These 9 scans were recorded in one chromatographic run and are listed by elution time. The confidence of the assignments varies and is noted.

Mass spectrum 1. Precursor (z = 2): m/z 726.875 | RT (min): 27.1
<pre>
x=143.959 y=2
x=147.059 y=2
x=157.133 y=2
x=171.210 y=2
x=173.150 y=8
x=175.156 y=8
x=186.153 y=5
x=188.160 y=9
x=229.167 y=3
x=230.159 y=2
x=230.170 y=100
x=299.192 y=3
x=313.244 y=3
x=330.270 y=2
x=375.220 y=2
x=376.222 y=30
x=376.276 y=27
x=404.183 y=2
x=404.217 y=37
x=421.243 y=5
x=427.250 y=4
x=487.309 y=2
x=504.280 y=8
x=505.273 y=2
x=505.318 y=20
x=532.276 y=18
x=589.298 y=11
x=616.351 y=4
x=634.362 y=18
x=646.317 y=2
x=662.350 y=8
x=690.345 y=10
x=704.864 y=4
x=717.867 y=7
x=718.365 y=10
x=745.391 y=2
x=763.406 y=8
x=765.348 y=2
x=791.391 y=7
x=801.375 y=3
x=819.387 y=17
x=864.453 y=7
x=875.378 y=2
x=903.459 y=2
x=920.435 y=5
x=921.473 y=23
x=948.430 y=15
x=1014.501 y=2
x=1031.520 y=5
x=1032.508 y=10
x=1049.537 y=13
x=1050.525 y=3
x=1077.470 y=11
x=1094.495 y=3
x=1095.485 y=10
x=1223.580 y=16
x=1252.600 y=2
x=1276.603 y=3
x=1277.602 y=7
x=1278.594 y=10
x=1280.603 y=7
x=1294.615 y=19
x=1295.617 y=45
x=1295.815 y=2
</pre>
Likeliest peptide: [+229.1629]-C[+71.0371]QGTEEEK[+229.1629] 0.90
From protein: Eukaryotic peptide chain release factor subunit 1 (ETF1, P62495)
Location: 335-342
Protein's organism: Homo sapiens
Assigned peaks: intact tag at 230.170 | a1 at 376.222 | y1 at 376.276 | b1 at 404.217 | y2-18 at 487.309 | a2 at 504.280 | y2 at 505.318 | b2 at 532.276 | b3 at 589.298 | y3-18 at 616.351 | y3 at 634.362 | a4 at 662.350 | b4 at 690.345 | precursor-18^2+ at 717.867 | precursor-17^2+ at 718.365 | y4-18 at 745.391 | y4 at 763.406 | a5 at 791.391 | b5-18 at 801.375 | b5 at 819.387 | y5 at 864.453 | y6-18 at 903.459 | a6 at 920.435 | y6 at 921.473 | b6 at 948.430 | y7-18 at 1031.520 | y7-17 at 1032.508 | y7 at 1049.537 | b7 at 1077.470

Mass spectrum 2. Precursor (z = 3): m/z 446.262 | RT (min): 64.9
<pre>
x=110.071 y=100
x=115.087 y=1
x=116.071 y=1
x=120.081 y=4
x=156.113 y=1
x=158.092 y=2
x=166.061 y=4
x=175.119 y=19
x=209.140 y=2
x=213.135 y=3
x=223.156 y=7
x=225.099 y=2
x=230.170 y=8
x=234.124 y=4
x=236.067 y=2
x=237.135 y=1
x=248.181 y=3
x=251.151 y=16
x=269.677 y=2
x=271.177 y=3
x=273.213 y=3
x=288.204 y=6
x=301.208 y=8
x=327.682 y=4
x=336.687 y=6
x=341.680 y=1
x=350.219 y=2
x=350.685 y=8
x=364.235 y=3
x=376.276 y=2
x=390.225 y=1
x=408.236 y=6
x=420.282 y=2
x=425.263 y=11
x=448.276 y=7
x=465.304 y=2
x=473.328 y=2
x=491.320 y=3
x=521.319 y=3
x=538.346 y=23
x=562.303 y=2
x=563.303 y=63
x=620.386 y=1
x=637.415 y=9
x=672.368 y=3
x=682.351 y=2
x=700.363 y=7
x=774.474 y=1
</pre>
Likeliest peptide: (tmt)-AFDHVLHLR 0.99
Formula: C59[13C]4H98N17[15N]O14
From protein: Nucleolar protein 6 (NOL6, Q9H6R4)
Location: 469-477
Protein's organism: Homo sapiens
Assigned peaks: imm. H at 110.071 | imm. F at 120.081 | y1-17 at 158.092 | y1 at 175.119 | int HV-28 at 209.140 | y3^2+ at 213.135 | int LH-28 at 223.156 | intact tag at 230.170 | int HV at 237.135 | int LH at 251.151 | y4^2+ at 269.677 | y2-17 at 271.177 | a1 at 273.213 | y2 at 288.204 | b1 at 301.208 | b4-18^2+ at 341.680 | int HVL at 350.219 | b4^2+ at 350.685 | int LHL at 364.235 | y3-17 at 408.236 | a2 at 420.282 | y3 at 425.263 | b2 at 448.276 | y4-17 at 521.319 | y4 at 538.346 | b3 at 563.303 | y5-17 at 620.386 | y5 at 637.415 | a4 at 672.368 | b4-18 at 682.351 | b4 at 700.363 | y6 at 774.474

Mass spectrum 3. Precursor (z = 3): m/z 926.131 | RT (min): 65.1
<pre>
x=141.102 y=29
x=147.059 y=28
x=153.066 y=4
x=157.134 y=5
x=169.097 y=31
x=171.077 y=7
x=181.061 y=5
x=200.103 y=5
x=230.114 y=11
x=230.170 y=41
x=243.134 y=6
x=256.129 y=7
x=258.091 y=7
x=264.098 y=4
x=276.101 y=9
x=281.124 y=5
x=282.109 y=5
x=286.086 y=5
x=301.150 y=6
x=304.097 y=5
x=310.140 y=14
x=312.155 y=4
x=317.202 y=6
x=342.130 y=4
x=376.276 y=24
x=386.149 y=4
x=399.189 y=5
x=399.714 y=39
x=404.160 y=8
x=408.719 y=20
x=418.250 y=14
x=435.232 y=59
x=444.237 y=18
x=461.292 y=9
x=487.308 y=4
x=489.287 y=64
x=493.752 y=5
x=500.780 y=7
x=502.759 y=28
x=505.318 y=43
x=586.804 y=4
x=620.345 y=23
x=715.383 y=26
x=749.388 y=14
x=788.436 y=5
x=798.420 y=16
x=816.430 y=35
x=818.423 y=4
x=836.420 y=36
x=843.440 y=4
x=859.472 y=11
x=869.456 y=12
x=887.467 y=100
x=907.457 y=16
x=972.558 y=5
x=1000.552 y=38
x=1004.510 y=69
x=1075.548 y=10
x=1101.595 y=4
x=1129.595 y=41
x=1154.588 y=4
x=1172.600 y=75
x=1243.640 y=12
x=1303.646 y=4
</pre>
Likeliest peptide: [+229.1629]-STAPETAIEC[+71.0371]TQAPAPASEDEK[+229.1629] as its M+1 isotope 0.90
From protein: Chromodomain-helicase-DNA-binding protein 4 (CHD4, Q14839)
Location: 1585-1606
Protein's organism: Homo sapiens
Assigned peaks: int AP-28 at 141.102 | int AP at 169.097 | int QA at 200.103 | int TQ at 230.114 | intact tag at 230.170 | int IE at 243.134 | int PAS at 256.129 | int C[+71.0371]T-18 at 258.091 | int C[+71.0371]T at 276.101 | int EC[+71.0371]-18 at 286.086 | int TQA at 301.150 | int EC[+71.0371] at 304.097 | b1 at 317.202 | y1 at 376.276 | int C[+71.0371]TQ-18 at 386.149 | int TAPE at 399.189 | int C[+71.0371]TQ at 404.160 | b2 at 418.250 | a3 at 461.292 | y2-18 at 487.308 | b3 at 489.287 | y7-18^2+ at 493.752 | y7^2+ at 502.759 | y2 at 505.318 | y9^2+ at 586.804 | y3 at 620.345 | b5 at 715.383 | y4 at 749.388 | a6 at 788.436 | b6-18 at 798.420 | b6 at 816.430 | y5 at 836.420 | a7 at 859.472 | b7-18 at 869.456 | b7 at 887.467 | y6 at 907.457 | a8 at 972.558 | b8 at 1000.552 | y7 at 1004.510 | y8 at 1075.548 | a9 at 1101.595 | b9 at 1129.595 | y9-18 at 1154.588 | y9 at 1172.600 | y10 at 1243.640 | b10 at 1303.646

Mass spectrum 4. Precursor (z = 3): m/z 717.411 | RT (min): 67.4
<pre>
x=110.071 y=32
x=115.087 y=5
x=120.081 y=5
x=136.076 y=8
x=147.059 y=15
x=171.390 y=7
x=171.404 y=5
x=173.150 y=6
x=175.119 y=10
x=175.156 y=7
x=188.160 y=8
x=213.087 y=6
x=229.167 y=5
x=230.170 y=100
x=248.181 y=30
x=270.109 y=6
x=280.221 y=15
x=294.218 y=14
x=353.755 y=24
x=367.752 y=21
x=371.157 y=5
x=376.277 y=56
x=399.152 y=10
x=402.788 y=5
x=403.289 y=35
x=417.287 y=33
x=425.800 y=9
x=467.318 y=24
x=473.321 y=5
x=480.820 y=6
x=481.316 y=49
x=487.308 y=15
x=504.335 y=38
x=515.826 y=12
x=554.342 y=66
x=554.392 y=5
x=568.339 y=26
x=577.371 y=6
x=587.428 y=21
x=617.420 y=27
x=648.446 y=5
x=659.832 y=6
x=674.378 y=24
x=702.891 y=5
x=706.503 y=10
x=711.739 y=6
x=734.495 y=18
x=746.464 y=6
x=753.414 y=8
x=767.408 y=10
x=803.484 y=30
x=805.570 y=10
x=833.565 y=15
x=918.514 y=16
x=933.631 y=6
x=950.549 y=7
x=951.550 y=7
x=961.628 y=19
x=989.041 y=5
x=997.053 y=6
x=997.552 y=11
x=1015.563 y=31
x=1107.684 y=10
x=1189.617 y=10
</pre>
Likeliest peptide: [+229.1629]-K[+229.1629]FVQC[+71.0371]PDGELQK[+229.1629] 0.90
From protein: RuvB-like 2 (RUVBL2, Q9Y230)
Location: 223-234
Protein's organism: Homo sapiens
Assigned peaks: imm. F at 120.081 | int PD at 213.087 | intact tag at 230.170 | int PDG at 270.109 | b1^2+ at 294.218 | b2^2+ at 367.752 | y1 at 376.277 | int PDGE at 399.152 | b3^2+ at 417.287 | b4^2+ at 481.316 | y2-17 at 487.308 | y2 at 504.335 | b5^2+ at 568.339 | b1 at 587.428 | y3 at 617.420 | b7^2+ at 674.378 | b8^2+ at 702.891 | a2 at 706.503 | precursor-17^3+ at 711.739 | b2 at 734.495 | y4 at 746.464 | b9^2+ at 767.408 | y5 at 803.484 | a3 at 805.570 | b3 at 833.565 | y6 at 918.514 | a4 at 933.631 | b4 at 961.628 | y7-18 at 997.552 | y7 at 1015.563 | y8 at 1189.617

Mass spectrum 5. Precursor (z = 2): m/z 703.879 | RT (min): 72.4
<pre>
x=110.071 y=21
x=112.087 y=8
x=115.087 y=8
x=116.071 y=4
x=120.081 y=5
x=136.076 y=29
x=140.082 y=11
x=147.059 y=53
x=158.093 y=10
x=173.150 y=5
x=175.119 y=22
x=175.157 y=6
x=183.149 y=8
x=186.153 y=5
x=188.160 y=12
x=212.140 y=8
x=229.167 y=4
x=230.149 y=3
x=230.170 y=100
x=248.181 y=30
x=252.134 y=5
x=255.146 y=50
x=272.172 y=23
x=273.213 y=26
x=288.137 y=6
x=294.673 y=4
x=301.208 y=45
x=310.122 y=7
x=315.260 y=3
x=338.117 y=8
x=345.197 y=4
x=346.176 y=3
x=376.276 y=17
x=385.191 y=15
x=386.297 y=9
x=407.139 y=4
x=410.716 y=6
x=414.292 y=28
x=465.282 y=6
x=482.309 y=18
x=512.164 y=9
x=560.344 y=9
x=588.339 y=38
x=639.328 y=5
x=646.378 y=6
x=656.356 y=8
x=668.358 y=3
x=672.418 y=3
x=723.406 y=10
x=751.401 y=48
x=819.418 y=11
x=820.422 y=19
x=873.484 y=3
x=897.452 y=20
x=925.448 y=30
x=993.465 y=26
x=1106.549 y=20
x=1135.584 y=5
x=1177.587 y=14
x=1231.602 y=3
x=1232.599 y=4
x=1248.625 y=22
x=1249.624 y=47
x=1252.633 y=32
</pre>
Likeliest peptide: [+229.1629]-AIC[+71.0371]YC[+71.0371]PLPR 0.90
From protein: Ribonuclease H2 subunit A (RNASEH2A, O75792)
Location: 48-56
Protein's organism: Homo sapiens
Assigned peaks: imm. R-17 at 112.087 | imm. Y at 136.076 | y1-17 at 158.093 | y1 at 175.119 | intact tag at 230.170 | y2-17 at 255.146 | y2 at 272.172 | a1 at 273.213 | int IC[+71.0371] at 288.137 | b1 at 301.208 | int C[+71.0371]Y-28 at 310.122 | int C[+71.0371]Y at 338.117 | int C[+71.0371]PL at 385.191 | a2 at 386.297 | b2 at 414.292 | y4-17 at 465.282 | y4 at 482.309 | int C[+71.0371]YC[+71.0371] at 512.164 | a3 at 560.344 | b3 at 588.339 | y5-17 at 639.328 | y5 at 656.356 | a4 at 723.406 | b4 at 751.401 | y6 at 819.418 | a5 at 897.452 | b5 at 925.448 | y7 at 993.465 | y8 at 1106.549 | b7 at 1135.584

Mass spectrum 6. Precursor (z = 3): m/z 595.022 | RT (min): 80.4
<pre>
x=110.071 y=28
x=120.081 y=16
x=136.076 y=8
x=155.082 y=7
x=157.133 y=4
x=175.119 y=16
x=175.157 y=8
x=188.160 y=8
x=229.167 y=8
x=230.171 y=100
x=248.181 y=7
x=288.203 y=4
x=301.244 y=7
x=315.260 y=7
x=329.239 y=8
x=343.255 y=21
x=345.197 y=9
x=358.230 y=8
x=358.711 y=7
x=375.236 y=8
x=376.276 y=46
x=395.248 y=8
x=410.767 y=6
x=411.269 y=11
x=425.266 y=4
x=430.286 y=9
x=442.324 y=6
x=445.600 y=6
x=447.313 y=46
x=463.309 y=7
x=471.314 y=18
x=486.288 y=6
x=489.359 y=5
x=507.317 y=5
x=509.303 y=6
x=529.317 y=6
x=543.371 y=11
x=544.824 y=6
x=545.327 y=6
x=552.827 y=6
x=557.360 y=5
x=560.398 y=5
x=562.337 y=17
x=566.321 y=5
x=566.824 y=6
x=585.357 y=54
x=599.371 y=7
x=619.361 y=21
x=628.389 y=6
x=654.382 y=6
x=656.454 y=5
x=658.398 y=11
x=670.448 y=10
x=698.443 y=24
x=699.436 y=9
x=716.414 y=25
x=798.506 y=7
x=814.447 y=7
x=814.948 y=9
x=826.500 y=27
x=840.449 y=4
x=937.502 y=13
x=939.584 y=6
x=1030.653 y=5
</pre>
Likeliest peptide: (tmt)-LQNLQLQPGN(deam)AK(tmt) 0.99
Formula: C73[13C]8H137N19[15N]2O23
From protein: Sterol carrier protein 2 (SCP2, P22307)
Location: 535-546
Protein's organism: Homo sapiens
Assigned peaks: int PG at 155.082 | intact tag at 230.171 | a1 at 315.260 | b1 at 343.255 | y5^2+ at 358.711 | y1 at 376.276 | y2-17 at 430.286 | y2 at 447.313 | b2 at 471.314 | a3 at 557.360 | y3 at 562.337 | b3 at 585.357 | y4 at 619.361 | a4 at 670.448 | b4 at 698.443 | y5 at 716.414 | a5 at 798.506 | b5 at 826.500 | b6 at 939.584

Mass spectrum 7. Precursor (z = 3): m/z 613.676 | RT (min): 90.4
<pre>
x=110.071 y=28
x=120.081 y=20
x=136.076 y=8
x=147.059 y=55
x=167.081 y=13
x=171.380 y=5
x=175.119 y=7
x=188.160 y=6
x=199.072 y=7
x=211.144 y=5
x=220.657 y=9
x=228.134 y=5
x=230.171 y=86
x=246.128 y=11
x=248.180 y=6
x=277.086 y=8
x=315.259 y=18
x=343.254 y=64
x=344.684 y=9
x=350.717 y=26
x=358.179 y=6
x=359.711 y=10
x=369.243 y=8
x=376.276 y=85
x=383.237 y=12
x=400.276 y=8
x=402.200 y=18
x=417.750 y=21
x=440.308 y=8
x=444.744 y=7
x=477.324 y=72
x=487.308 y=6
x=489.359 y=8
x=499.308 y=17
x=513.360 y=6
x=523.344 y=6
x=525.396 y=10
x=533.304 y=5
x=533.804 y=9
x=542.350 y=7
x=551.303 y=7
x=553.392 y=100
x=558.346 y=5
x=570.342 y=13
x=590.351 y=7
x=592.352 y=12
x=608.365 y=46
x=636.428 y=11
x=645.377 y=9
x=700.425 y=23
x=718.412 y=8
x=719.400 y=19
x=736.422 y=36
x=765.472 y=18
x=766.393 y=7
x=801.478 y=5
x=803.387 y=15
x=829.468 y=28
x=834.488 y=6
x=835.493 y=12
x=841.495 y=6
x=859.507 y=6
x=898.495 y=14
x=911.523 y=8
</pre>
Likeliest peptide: [+229.1629]-LPLM[+15.9949]EC[+71.0371]VQMTK[+229.1629] as its M+1 isotope 0.90
From protein: ATP-dependent 6-phosphofructokinase, liver type (PFKL, P17858)
Location: 346-356
Protein's organism: Homo sapiens
Assigned peaks: int PL at 211.144 | int VQ at 228.134 | intact tag at 230.171 | int M[+15.9949]E at 277.086 | a1 at 315.259 | b1 at 343.254 | int PLM[+15.9949] at 358.179 | y4-18^2+ at 359.711 | y1 at 376.276 | b2 at 440.308 | y2 at 477.324 | a3 at 525.396 | b3 at 553.392 | y3-18 at 590.351 | y3 at 608.365 | b4-64 at 636.428 | b4 at 700.425 | y4-18 at 718.412 | y4-17 at 719.400 | y4 at 736.422 | b5-64 at 765.472 | a5 at 801.478 | b5 at 829.468 | y5 at 835.493

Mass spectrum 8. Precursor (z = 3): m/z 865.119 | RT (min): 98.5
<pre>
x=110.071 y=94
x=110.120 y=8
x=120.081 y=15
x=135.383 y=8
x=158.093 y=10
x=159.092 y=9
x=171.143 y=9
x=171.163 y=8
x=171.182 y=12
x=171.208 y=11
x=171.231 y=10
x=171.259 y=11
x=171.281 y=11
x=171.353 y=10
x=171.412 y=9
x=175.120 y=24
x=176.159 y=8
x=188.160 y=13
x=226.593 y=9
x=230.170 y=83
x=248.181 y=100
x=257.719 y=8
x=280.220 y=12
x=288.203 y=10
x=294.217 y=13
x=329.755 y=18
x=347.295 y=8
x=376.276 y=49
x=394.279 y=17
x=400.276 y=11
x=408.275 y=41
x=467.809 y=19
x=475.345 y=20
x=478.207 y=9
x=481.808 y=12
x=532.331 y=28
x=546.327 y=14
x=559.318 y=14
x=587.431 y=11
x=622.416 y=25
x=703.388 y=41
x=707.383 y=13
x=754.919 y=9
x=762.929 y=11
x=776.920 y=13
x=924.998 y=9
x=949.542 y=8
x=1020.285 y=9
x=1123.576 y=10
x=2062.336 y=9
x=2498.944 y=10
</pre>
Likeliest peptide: (tmt)-K(tmt)VEFEQADFM(ox)WQYQLR as its M+1 isotope 0.95
Formula: C114[13C]8H180N26[15N]2O32S
From protein: Transcription initiation factor TFIID subunit 2 (TAF2, Q6P1X5)
Location: 639-654
Protein's organism: Homo sapiens
Assigned peaks: imm. F at 120.081 | y1-17 at 158.093 | imm. W at 159.092 | y1 at 175.120 | intact tag at 230.170 | y2 at 288.203 | b1^2+ at 294.217 | b3^2+ at 408.275 | int WQY at 478.207 | b4^2+ at 481.808 | b5^2+ at 546.327 | b1 at 587.431 | b8^2+ at 703.388 | y5 at 707.383 | b9^2+ at 776.920 | y8-64 at 1123.576

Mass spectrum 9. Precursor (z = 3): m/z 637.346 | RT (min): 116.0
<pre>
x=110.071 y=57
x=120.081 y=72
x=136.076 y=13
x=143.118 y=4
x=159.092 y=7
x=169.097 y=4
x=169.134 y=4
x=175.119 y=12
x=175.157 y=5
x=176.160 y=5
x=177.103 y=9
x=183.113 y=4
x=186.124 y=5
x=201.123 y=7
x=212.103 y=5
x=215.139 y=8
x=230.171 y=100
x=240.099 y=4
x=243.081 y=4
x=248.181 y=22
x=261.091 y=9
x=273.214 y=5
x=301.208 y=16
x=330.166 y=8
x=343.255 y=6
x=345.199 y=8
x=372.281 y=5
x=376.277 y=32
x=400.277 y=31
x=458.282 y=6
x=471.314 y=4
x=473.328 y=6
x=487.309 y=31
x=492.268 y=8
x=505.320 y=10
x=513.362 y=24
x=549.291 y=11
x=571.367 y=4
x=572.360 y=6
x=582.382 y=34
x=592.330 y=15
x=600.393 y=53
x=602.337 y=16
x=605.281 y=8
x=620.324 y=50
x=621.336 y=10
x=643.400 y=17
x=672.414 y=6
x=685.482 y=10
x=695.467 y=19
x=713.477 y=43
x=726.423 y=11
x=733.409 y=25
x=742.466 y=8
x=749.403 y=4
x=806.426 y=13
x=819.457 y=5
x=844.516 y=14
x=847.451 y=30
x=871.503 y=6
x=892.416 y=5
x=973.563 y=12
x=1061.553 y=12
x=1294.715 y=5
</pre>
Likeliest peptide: (tmt)-AVISLMEMGFD(-h2o)EK(tmt) 0.80; (tmt)-AVISLMEMGFDE(-h2o)K(tmt) 0.10
These differ only in where the modification sits.
From protein: Ubiquitin-associated domain-containing protein 1 (UBAC1, Q9BSL1)
Location: 293-305
Protein's organism: Homo sapiens
Assigned peaks under the best match: imm. F at 120.081 | int IS-18 at 183.113 | int IS at 201.123 | intact tag at 230.171 | int ME-18 at 243.081 | int ME at 261.091 | a1 at 273.214 | b1 at 301.208 | a2 at 372.281 | y1 at 376.277 | b2 at 400.277 | y2-18 at 487.309 | y2 at 505.320 | b3 at 513.362 | b4-18 at 582.382 | b4 at 600.393 | y3 at 602.337 | a5 at 685.482 | b5-18 at 695.467 | b5 at 713.477 | y4 at 749.403 | y5 at 806.426 | b6 at 844.516 | b7 at 973.563

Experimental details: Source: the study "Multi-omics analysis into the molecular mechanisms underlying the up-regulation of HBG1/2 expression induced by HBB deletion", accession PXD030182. The sample was taken from Homo sapiens. Protein cleavage by trypsin. Acquisition details: instrument LTQ Orbitrap, fragmentation HCD.